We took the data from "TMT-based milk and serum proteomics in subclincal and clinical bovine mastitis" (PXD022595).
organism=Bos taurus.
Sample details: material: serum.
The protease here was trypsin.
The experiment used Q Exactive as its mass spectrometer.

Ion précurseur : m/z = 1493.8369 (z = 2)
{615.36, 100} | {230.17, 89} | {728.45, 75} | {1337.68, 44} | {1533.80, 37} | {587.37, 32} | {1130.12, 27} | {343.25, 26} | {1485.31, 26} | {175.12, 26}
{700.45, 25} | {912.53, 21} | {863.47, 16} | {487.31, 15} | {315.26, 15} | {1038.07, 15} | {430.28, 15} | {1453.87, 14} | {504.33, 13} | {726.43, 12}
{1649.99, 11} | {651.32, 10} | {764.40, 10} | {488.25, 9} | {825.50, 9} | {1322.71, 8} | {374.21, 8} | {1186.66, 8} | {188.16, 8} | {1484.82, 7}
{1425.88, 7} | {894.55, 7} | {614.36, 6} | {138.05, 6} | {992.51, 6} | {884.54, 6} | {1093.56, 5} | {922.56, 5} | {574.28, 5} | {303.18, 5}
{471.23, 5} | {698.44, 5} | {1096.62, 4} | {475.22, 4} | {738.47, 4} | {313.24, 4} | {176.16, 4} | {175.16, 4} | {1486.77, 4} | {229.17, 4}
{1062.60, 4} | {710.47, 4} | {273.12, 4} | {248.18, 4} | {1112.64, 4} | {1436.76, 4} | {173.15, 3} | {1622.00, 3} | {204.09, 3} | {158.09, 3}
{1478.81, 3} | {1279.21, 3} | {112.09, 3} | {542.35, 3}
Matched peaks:
615.36 → b4
230.17 → cleaved tag
728.45 → b5
1337.68 → y11
1533.80 → y13
587.37 → a4
1130.12 → y18++
343.25 → b1
1485.31 → parent-NH3++
175.12 → y1
700.45 → a5
912.53 → b7
863.47 → y7
487.31 → b3
315.26 → a1
1038.07 → y16++
430.28 → b2
1453.87 → b10
726.43 → int. PSPSK[TMT6plex]
1649.99 → b12
651.32 → y5
764.40 → y6
488.25 → y4
825.50 → b6
1322.71 → y22++
374.21 → y3
1186.66 → y19++
1484.82 → parent-H2O++
1425.88 → a10
992.51 → y8
884.54 → a7
1093.56 → y9
574.28 → int. PFTEV
303.18 → y2
471.23 → y4-NH3
1096.62 → b9
475.22 → int. PFTE
738.47 → int. PSK[TMT6plex]PV
1062.60 → b16++
273.12 → int. SGQ
1436.76 → y12
1622.00 → a12
158.09 → y1-NH3
112.09 → immonium R-NH3
542.35 → int. PSK[TMT6plex]
Possible peptides: {"[TMT6plex]-LSGQLPSPSK[TMT6plex]PVPFTEVLYNAQR": "99%"}
Mods: a TMT 6/10/11-plex tag on the N-terminus and a TMT 6/10/11-plex tag on K10 | Molecular formula: C131[13C]8H222N32[15N]2O38 | Mass error: -3.4 ppm | Bonds covered: 20 of 22 | Organism: Bos taurus | Precursor neutral mass: 2985.659 Da | Order not shown by the fragments: P8-S9, P13-F14